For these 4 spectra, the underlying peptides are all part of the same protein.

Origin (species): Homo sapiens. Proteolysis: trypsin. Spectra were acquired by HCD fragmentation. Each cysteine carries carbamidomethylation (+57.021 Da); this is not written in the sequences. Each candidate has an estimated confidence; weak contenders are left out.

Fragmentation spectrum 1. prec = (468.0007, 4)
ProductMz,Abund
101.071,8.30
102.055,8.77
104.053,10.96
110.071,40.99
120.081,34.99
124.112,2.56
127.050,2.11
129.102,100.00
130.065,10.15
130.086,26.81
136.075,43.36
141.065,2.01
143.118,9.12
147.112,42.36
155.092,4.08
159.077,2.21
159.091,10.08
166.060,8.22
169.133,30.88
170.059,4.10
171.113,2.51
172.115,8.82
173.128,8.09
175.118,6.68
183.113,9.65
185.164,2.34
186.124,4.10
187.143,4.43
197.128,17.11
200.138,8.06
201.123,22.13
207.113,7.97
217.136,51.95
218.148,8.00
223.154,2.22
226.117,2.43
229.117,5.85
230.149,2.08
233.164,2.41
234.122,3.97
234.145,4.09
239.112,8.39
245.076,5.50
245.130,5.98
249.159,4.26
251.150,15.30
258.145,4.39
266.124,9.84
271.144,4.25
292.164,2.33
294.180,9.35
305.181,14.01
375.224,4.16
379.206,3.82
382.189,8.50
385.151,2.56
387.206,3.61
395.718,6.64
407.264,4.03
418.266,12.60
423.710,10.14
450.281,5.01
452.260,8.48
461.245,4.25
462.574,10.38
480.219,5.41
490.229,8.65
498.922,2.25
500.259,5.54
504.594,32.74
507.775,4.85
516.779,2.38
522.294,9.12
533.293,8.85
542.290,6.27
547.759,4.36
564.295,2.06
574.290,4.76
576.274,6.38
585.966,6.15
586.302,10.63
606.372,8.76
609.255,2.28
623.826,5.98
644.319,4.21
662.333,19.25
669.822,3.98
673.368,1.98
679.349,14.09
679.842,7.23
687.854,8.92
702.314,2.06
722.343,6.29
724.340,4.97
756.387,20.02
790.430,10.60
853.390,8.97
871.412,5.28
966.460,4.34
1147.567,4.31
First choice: IMIHQVDELKEDISAK, probability 99%
Fragment annotation: 147.112 -> y1, 218.148 -> y2, 305.181 -> y3, 418.266 -> y4, 533.293 -> y5, 662.333 -> y6, 790.430 -> y7, 395.718 -> y7 2+, 452.260 -> y8 2+, 516.779 -> y9 2+, 1147.567 -> y10, 574.290 -> y10 2+, 623.826 -> y11 2+, 687.854 -> y12 2+, 756.387 -> y13 2+, 504.594 -> y13 3+, 542.290 -> y14 3+, 585.966 -> y15 3+, 245.130 -> b2, 966.460 -> b8, 129.102 -> y1-H2O, 130.086 -> y1-NH3, 200.138 -> y2-H2O, 201.123 -> y2-NH3, 258.145 -> y5-H2O 2+, 644.319 -> y6-H2O, 387.206 -> y7-NH3 2+, 507.775 -> y9-H2O 2+, 679.349 -> y12-NH3 2+, 217.136 -> a2, 141.065 -> internal-SA-H2O, 159.077 -> internal-SA, 223.154 -> internal-IH-CO, 229.117 -> internal-DI, 245.076 -> internal-DE, 251.150 -> internal-IH, 266.124 -> internal-HQ, 379.206 -> internal-IHQ, 382.189 -> internal-MIH, 480.219 -> internal-HQVD, 101.071 -> imm. Q, 102.055 -> imm. E, 104.053 -> imm. M, 110.071 -> imm. H, 586.302 -> y15 3+ isotope

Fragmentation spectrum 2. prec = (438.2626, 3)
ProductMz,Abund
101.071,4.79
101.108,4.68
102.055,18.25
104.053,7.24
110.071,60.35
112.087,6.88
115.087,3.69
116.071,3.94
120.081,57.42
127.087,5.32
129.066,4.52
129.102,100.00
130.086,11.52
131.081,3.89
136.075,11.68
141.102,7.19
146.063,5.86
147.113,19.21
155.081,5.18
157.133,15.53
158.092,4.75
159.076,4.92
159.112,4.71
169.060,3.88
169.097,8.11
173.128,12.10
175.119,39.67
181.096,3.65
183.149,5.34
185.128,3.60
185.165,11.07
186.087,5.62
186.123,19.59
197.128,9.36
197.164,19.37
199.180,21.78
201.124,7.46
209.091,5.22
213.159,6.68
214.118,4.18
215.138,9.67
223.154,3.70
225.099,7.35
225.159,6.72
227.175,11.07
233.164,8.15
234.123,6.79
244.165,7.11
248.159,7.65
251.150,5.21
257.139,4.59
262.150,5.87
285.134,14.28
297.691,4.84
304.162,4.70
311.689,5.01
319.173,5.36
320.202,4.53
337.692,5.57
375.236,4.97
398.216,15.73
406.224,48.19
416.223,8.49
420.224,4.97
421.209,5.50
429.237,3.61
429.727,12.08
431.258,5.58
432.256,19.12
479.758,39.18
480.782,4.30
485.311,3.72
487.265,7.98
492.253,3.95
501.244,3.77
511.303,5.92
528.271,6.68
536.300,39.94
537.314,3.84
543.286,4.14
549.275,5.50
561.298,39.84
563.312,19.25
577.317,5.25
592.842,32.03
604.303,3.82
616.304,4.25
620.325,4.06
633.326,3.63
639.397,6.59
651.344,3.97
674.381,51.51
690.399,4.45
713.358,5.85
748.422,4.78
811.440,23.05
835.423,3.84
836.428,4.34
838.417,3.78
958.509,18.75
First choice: KIIFHLEKER, probability 99%
Fragment annotation: 175.119 -> y1, 304.162 -> y2, 432.256 -> y3, 561.298 -> y4, 674.381 -> y5, 337.692 -> y5 2+, 811.440 -> y6, 406.224 -> y6 2+, 958.509 -> y7, 479.758 -> y7 2+, 536.300 -> y8 2+, 592.842 -> y9 2+, 639.397 -> b5, 320.202 -> b5 2+, 158.092 -> y1-NH3, 543.286 -> y4-H2O, 225.159 -> b2-NH3, 485.311 -> b4-NH3, 311.689 -> b5-NH3 2+, 101.108 -> a1, 199.180 -> internal-II-CO, 223.154 -> internal-HL-CO, 227.175 -> internal-II, 251.150 -> internal-HL, 257.139 -> internal-FH-CO, 285.134 -> internal-FH, 398.216 -> internal-IFH, 511.303 -> internal-IIFH, 102.055 -> imm. E, 110.071 -> imm. H, 112.087 -> imm. R-NH3, 120.081 -> imm. F

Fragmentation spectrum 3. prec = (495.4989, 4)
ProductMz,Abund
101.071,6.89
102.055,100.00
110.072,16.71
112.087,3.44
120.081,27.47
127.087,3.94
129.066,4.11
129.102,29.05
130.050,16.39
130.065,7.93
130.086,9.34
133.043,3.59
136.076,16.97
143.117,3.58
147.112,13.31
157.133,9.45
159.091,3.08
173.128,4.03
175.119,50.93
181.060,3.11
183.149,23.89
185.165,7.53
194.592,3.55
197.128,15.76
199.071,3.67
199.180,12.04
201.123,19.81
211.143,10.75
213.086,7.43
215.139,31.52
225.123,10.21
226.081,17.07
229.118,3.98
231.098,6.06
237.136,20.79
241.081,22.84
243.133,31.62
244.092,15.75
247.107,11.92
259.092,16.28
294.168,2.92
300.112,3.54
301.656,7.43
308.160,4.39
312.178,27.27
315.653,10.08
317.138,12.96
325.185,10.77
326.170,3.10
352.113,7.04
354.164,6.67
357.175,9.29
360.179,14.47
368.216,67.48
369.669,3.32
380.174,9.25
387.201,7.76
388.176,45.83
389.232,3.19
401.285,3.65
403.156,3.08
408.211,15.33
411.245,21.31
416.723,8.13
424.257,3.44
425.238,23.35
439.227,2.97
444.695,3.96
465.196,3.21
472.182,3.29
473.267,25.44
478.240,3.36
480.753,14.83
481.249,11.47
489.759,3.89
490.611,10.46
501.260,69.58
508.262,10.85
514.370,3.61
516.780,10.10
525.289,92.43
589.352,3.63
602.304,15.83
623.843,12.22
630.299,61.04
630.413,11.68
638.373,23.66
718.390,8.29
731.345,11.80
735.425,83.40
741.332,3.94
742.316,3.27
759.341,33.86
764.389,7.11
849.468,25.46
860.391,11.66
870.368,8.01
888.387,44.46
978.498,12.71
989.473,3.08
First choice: CRALEEELENPLNVHR, probability 99%
Fragment annotation: 175.119 -> y1, 312.178 -> y2, 411.245 -> y3, 525.289 -> y4, 638.373 -> y5, 735.425 -> y6, 368.216 -> y6 2+, 849.468 -> y7, 425.238 -> y7 2+, 489.759 -> y8 2+, 317.138 -> b2, 388.176 -> b3, 194.592 -> b3 2+, 501.260 -> b4, 630.299 -> b5, 315.653 -> b5 2+, 759.341 -> b6, 380.174 -> b6 2+, 888.387 -> b7, 444.695 -> b7 2+, 294.168 -> y2-H2O, 508.262 -> y4-NH3, 416.723 -> y7-NH3 2+, 480.753 -> y8-H2O 2+, 481.249 -> y8-NH3 2+, 731.345 -> y12-NH3 2+, 300.112 -> b2-NH3, 741.332 -> b6-H2O, 742.316 -> b6-NH3, 870.368 -> b7-H2O, 133.043 -> a1, 360.179 -> a3, 473.267 -> a4, 602.304 -> a5, 860.391 -> a7, 183.149 -> internal-PL-CO, 211.143 -> internal-PL, 215.139 -> internal-LE-CO, 225.123 -> internal-LE-H2O, 226.081 -> internal-EN-H2O, 231.098 -> internal-EE-CO, 237.136 -> internal-VH, 241.081 -> internal-EE-H2O, 243.133 -> internal-LE, 244.092 -> internal-EN, 259.092 -> internal-EE, 325.185 -> internal-NPL, 357.175 -> internal-LEN, 424.257 -> internal-PLNV, 439.227 -> internal-NPLN, 102.055 -> imm. E, 110.072 -> imm. H, 112.087 -> imm. R-NH3

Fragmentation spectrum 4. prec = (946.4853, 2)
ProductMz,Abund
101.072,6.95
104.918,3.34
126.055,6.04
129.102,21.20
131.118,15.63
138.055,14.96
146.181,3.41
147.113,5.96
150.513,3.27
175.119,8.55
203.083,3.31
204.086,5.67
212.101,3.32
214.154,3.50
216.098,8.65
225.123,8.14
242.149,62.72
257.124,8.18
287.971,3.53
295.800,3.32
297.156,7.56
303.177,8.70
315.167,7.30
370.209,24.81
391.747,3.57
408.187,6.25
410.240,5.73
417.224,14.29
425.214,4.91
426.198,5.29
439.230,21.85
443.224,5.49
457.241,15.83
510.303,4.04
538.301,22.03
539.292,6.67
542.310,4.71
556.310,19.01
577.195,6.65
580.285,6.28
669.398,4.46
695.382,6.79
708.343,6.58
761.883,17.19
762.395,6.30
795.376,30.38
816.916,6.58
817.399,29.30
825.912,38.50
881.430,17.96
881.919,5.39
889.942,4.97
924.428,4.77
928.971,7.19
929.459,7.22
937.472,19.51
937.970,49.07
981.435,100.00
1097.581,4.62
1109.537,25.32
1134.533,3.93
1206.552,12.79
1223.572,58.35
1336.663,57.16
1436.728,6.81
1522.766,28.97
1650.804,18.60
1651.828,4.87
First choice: IQQSVLNKGESQYNQR, probability 99%
Fragment annotation: 175.119 -> y1, 303.177 -> y2, 417.224 -> y3, 580.285 -> y4, 708.343 -> y5, 795.376 -> y6, 924.428 -> y7, 981.435 -> y8, 1109.537 -> y9, 1223.572 -> y10, 1336.663 -> y11, 1522.766 -> y13, 761.883 -> y13 2+, 1650.804 -> y14, 825.912 -> y14 2+, 889.942 -> y15 2+, 242.149 -> b2, 370.209 -> b3, 457.241 -> b4, 556.310 -> b5, 669.398 -> b6, 1097.581 -> b10, 1206.552 -> y10-NH3, 816.916 -> y14-H2O 2+, 817.399 -> y14-NH3 2+, 881.430 -> y15-NH3 2+, 225.123 -> b2-NH3, 439.230 -> b4-H2O, 538.301 -> b5-H2O, 214.154 -> a2, 937.472 -> precursor-H2O 2+, 937.970 -> precursor-NH3 2+, 216.098 -> internal-QS, 257.124 -> internal-QQ, 297.156 -> internal-QSV-H2O, 315.167 -> internal-QSV, 443.224 -> internal-QQSV, 101.072 -> imm. Q

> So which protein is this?
Cilia- and flagella-associated protein 58 (CFAP58, Q5T655).

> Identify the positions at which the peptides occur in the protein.
KIIFHLEKER (433-442), IMIHQVDELKEDISAK (521-536), IQQSVLNKGESQYNQR (633-648), CRALEEELENPLNVHR (697-712).

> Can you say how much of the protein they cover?
In residues: 58 of 872, or 7%.